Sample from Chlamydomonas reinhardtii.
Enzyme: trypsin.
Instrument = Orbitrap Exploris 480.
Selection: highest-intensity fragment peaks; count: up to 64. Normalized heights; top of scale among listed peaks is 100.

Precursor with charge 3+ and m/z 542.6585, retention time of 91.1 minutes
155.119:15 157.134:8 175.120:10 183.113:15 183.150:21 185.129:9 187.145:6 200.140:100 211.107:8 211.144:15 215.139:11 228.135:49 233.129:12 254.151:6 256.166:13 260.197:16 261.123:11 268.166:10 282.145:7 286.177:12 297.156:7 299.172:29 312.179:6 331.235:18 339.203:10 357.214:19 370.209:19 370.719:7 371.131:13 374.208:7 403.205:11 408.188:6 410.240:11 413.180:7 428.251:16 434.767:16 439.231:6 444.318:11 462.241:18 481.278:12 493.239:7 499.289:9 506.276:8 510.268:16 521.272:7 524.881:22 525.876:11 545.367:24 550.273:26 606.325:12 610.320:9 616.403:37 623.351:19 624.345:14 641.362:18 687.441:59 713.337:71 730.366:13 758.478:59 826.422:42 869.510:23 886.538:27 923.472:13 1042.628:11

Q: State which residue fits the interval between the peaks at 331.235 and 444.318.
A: Here the gap is 113.083, a match for leucine or isoleucine (L/I) with its residue mass of 113.084.

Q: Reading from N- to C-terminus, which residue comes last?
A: It is lysine (K).

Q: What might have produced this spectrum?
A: {"NLAALTGVQAAATLAIK": 0.99}

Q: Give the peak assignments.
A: 260.197 [y2], 331.235 [y3], 444.318 [y4], 545.367 [y5], 616.403 [y6], 687.441 [y7], 758.478 [y8], 886.538 [y9], 1042.628 [y11], 228.135 [b2], 299.172 [b3], 370.209 [b4], 641.362 [b7], 869.510 [y9-NH3], 434.767 [y9-H2O^2], 211.107 [b2-NH3], 282.145 [b3-NH3], 623.351 [b7-H2O], 200.140 [a2], 157.134 [internal LA-CO], 185.129 [internal LA], 187.145 [internal LT-CO], 215.139 [internal LT], 256.166 [internal LAA], 268.166 [internal ALT-H2O], 286.177 [internal ALT], 357.214 [internal AALT]

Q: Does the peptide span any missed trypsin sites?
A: Zero.

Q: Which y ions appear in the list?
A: y2, y3, y4, y5, y6, y7, y8, y9 and y11.

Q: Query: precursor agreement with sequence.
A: theoretical_mz=542.6577; error=+1.5 ppm.